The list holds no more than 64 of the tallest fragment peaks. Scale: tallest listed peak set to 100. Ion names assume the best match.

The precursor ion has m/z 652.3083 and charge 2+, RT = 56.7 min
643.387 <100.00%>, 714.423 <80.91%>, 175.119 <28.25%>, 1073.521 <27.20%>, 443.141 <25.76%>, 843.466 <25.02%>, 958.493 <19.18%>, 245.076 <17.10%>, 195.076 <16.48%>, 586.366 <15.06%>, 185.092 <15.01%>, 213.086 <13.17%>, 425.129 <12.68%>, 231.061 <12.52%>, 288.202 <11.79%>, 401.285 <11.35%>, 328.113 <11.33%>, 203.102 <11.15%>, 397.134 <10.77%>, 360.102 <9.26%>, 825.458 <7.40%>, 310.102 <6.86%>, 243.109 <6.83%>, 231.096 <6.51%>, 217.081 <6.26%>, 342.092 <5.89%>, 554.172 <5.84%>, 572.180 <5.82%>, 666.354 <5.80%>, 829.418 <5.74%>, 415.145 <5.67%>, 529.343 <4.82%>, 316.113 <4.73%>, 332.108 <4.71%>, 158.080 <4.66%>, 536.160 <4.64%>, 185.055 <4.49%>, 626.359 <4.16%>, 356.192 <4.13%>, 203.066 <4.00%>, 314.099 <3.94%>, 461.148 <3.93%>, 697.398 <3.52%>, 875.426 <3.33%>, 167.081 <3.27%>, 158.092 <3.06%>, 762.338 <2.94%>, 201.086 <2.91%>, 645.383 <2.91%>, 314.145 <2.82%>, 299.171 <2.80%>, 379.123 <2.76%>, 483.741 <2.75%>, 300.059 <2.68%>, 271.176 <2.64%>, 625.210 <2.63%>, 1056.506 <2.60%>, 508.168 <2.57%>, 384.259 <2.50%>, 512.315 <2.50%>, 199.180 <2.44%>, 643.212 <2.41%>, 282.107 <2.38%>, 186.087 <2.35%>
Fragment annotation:
ion	m/z
y1	175.119
y2	288.202
y3	401.285
y4	529.343
y5	586.366
y6	643.387
y7	714.423
y8	843.466
y9	958.493
y10	1073.521
b2	231.096
b4	461.148
y1-NH3	158.092
y2-NH3	271.176
y3-NH3	384.259
y4-NH3	512.315
y6-NH3	626.359
y7-NH3	697.398
y8-H2O	825.458
b2-H2O	213.086
b3-H2O	328.113
b4-H2O	443.141
b5-H2O	572.180
a2	203.102
internal GQ	186.087
internal EA	201.086
internal DD-CO	203.066
internal TD	217.081
internal DD	231.061
internal GGQ	243.109
internal DE	245.076
internal GQL	299.171
internal TDD-H2O	314.099
internal AGGQ	314.145
internal DEA	316.113
internal TDD	332.108
internal DDE-H2O	342.092
internal GGQL	356.192
internal DDE	360.102
Putative peptide: ETDDEAGGQLIR
Probability correct: 99%
Not ruled out: n/a
PTMs: none
Elemental formula: C52H86N16O23
Monoisotopic mass: 1302.6052 Da
Intensity explained: 79%
Backbone bonds with an ion: 10 of 11
Protein's organism: Ruegeria pomeroyi
Neutral mass: 1302.602 Da
Residues the ladder does not order: E1-T2

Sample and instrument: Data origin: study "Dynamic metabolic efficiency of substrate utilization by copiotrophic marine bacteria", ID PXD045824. The study's record names Alteromonas macleodii and Ruegeria pomeroyi DSS-3. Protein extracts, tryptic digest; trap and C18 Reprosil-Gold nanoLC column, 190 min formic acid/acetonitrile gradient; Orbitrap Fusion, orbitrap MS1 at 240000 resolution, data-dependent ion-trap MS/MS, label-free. Experimental condition: strain: DSS-3; material: cells; medium: acetate. The peptides come from proteins digested with trypsin. Acquisition instrument: Orbitrap Fusion.